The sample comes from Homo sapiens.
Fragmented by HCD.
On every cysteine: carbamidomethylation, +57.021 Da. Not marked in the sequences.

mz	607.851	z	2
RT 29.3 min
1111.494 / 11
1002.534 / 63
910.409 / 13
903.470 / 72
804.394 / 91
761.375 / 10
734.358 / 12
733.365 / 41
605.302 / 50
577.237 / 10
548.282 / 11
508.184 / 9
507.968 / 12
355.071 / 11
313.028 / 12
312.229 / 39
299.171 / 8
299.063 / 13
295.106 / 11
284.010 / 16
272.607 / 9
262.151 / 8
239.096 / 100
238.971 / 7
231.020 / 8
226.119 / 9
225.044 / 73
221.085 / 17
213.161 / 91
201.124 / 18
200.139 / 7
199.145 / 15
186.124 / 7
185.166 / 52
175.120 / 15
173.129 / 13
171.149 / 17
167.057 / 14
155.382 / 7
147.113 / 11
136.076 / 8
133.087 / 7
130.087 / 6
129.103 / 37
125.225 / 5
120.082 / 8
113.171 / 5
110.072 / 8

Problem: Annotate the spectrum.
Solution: 175.120 is y1 +R; 262.151 is y2 +S; 548.282 is y5 +SQA; 605.302 is y6 +G; 733.365 is y7 +Q; 804.394 is y8 +A; 903.470 is y9 +V; 1002.534 is y10 +V; 213.161 is b2 +IV; 312.229 is b3 +V; 185.166 is a2; 171.149 is internal-VV-28; 199.145 is internal-VV; 299.171 is internal-VAQ

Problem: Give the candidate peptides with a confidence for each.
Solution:
- IVVVAQGSQASR (confidence 99%)

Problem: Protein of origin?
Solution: BLOC-1-related complex subunit 5 (BORCS5, Q969J3), residues 34 to 45.

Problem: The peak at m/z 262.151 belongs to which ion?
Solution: The ion y2 accounts for m/z 262.151: the last 2 residues (SR), charge 1+.

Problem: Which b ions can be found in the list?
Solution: b2 and b3.